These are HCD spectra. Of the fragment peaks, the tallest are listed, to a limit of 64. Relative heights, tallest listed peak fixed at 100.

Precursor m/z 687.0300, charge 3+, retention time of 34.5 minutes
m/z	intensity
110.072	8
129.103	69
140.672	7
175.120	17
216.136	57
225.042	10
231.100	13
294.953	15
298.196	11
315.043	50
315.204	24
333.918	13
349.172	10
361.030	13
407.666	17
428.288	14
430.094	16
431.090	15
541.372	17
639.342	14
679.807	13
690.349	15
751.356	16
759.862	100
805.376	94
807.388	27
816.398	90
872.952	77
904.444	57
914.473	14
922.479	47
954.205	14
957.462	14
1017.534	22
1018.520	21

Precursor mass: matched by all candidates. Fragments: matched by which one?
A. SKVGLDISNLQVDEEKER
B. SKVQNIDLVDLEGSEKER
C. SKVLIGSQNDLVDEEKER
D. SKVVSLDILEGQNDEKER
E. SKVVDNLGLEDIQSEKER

(C)

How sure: almost certain
Fragment matches:
  175.12 y1
  690.35 y5
  805.38 y6
  904.44 y7
  1017.53 y8
  759.86 y13(2+)
  816.40 y14(2+)
  872.95 y15(2+)
  922.48 y16(2+)
  216.14 b2
  315.20 b3
  428.29 b4
  541.37 b5
  751.36 y13-17(2+)
  807.39 y14-18(2+)